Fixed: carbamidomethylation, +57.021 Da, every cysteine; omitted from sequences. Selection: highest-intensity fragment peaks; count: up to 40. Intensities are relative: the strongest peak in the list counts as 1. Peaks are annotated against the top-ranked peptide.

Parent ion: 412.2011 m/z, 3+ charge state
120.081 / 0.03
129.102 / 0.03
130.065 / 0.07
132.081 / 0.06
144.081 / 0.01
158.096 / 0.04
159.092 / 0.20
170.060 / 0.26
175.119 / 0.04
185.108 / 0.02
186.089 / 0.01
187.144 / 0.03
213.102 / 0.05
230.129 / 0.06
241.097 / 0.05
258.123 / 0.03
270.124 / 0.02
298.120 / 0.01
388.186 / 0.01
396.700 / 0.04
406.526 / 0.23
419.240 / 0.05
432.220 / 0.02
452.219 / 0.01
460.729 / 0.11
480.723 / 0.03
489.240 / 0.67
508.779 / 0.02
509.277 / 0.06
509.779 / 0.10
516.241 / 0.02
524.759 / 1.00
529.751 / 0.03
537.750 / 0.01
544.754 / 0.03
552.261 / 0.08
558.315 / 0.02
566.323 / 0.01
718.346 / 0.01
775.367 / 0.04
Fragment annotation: [(175.119, "y1"), (419.240, "y3"), (396.700, "y6(2+)"), (432.220, "y7(2+)"), (460.729, "y8(2+)"), (489.240, "y9(2+)"), (524.759, "y10(2+)"), (258.123, "b2"), (558.315, "y4-NH3"), (718.346, "y5-NH3"), (775.367, "y6-NH3"), (388.186, "y6-NH3(2+)"), (452.219, "y8-NH3(2+)"), (480.723, "y9-NH3(2+)"), (516.241, "y10-NH3(2+)"), (230.129, "a2"), (406.526, "p-NH3(3+)"), (186.089, "int. AGG"), (120.081, "imm(F)"), (159.092, "imm(W)")]
Candidate: WAGGAGCRPFR
Probability: 99%
Close rivals: none in contention
Modified residues: only the fixed ones
Chemical formula: C54H79N19O13S
Mass error: -0.9 ppm
Bonds covered: 7 of 10
Observed mass: 1233.581 Da

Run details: Recorded for this sample: run type: standard. Dissociation method: HCD. No biological sample was used; the peptides were synthesised.